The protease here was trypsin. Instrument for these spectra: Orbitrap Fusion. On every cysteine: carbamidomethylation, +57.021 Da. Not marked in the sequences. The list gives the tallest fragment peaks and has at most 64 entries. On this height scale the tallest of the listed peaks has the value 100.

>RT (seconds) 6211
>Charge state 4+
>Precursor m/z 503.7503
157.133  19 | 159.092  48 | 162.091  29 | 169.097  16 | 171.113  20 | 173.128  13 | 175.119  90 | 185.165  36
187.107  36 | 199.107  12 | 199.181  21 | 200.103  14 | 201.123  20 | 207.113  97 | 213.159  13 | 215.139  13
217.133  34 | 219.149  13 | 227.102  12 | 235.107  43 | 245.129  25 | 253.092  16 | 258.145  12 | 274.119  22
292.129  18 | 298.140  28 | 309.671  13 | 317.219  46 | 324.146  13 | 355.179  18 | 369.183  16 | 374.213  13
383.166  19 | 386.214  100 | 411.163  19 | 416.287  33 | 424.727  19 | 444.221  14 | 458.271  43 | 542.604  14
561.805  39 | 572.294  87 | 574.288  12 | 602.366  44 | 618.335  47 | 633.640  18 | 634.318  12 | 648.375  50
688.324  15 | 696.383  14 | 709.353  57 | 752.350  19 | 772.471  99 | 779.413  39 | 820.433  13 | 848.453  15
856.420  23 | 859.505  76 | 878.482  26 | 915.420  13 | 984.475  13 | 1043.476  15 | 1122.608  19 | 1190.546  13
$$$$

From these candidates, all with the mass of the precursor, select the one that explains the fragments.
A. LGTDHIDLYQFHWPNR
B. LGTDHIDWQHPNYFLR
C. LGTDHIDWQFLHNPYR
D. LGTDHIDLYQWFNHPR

A, i.e. LGTDHIDLYQFHWPNR. The b and y ions that match come to 12 for A, 6 for B, 6 for C and 8 for D.

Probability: 0.99
Peaks accounted for:
mz,ion
159.092,immonium W
171.113,b2
175.119,y1
355.179,y5²⁺
386.214,y3
411.163,int(GTDH)
542.604,y12³⁺
572.294,y4
633.640,y15³⁺
688.324,y10²⁺
709.353,y5
752.350,b7
856.420,y6
984.475,y7
Further peaks fit a co-eluting peptide: FSGLWVGLK, 2+, precursor 503.79. Ions: b2 235.107, b3 292.129, y3 317.219, y4 416.287, y5 602.366, y7 772.471, y8 859.505